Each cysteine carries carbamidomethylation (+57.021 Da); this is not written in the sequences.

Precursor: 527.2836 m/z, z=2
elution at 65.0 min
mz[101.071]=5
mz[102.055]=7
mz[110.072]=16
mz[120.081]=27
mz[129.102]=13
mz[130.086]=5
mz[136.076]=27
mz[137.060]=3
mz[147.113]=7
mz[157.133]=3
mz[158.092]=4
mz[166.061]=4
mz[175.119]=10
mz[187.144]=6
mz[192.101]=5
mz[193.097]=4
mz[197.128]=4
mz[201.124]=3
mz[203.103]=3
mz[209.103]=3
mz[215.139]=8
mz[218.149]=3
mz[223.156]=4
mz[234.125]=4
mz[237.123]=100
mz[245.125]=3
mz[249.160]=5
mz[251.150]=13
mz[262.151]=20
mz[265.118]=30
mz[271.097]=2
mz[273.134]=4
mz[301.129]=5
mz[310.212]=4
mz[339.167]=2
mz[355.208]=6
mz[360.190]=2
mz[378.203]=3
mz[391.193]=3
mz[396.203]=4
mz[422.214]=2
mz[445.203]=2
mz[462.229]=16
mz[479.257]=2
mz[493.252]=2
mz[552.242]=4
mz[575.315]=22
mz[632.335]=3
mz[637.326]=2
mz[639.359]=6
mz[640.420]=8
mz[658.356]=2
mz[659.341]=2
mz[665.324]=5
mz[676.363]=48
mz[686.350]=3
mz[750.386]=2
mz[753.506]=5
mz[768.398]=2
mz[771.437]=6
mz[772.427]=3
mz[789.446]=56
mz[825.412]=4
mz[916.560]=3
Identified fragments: 237.123 a2, 789.446 y7, 676.363 y6, 265.118 b2, 136.076 Imm-Y, 575.315 y5, 262.151 y2, 462.229 y4, 175.119 y1, 215.139 LT internal, 102.055 Imm-E, 771.437 y7-H2O, 187.144 LT-CO internal, 197.128 LT-H2O internal, 158.092 y1-NH3, 391.193 y3, 245.125 y2-NH3, 772.427 y7-NH3, 378.203 b3, 360.190 b3-H2O, 445.203 y4-NH3, 659.341 y6-NH3, 658.356 y6-H2O
Top candidate: TYLTLAESR 99%
Elemental formula: C46H76N12O16
Calculated monoisotopic mass: 1052.5502 Da
Mass error: +2.3 ppm
Protein match: Methyltransferase (HCBAA847_0741, A0AAI8QGQ4)
Location: 220-228
Taxon: Helicobacter cinaedi
Measured neutral mass: 1052.553 Da
Stretches of unproven order: T1-Y2

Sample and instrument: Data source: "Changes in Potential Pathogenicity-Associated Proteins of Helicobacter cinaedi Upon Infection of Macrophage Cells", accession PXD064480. Taxon: Helicobacter cinaedi CCUG 18818 = ATCC BAA-847. Recorded for this sample: strain: ATCC BAA-847. Enzyme: trypsin. Mass spectrometer used: Q Exactive HF.